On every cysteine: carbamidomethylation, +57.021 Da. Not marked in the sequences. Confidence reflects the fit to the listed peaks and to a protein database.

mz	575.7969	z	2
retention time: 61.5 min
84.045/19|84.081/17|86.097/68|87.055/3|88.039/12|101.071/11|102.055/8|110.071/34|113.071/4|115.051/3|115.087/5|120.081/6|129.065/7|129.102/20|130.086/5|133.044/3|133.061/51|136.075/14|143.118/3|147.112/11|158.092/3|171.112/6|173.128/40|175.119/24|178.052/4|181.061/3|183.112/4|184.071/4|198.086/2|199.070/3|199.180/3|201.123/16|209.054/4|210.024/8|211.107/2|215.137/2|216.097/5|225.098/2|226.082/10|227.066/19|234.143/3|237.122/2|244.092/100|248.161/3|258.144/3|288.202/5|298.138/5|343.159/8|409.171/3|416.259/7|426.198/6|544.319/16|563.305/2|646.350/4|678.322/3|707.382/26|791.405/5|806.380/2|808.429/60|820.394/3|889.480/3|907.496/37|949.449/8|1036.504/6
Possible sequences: {"DQVTYQQLR": "99%"}
Chemical formula: C49H79N15O17
Calculated monoisotopic mass: 1149.5778 Da
Precursor mass error: +1.2 ppm
Explained intensity: 65%
Bond coverage: 7 of 8
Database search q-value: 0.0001
Measured neutral mass: 1149.579 Da
Ion assignments: 244.092 is b2 | 86.097 is immonium L/I | 808.429 is y6 | 173.128 is int(VT-CO) | 907.496 is y7 | 707.382 is y5 | 175.119 is y1 | 227.066 is b2-NH3 | 84.045 is immonium Q-NH3 | 201.123 is int(VT) | 544.319 is y4 | 136.075 is immonium Y | 88.039 is a1 | 101.071 is immonium Q | 226.082 is b2-H2O | 343.159 is b3 | 416.259 is y3 | 426.198 is b4-H2O | 216.097 is a2 | 791.405 is y6-NH3 | 288.202 is y2 | 183.112 is int(VT-H2O) | 158.092 is y1-NH3 | 889.480 is y7-H2O

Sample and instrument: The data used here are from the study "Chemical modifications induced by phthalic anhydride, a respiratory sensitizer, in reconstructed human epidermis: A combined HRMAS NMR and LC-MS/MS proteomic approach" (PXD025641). Taxonomy: Homo sapiens. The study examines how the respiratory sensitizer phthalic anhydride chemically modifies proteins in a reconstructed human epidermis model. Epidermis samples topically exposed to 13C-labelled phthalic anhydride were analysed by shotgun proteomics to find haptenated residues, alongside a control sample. Recorded for this sample: material: reconstructed human epidermis; treatment: phthalic anhydride (13C). Proteins were proteolysed with trypsin. MS used: Q Exactive HF.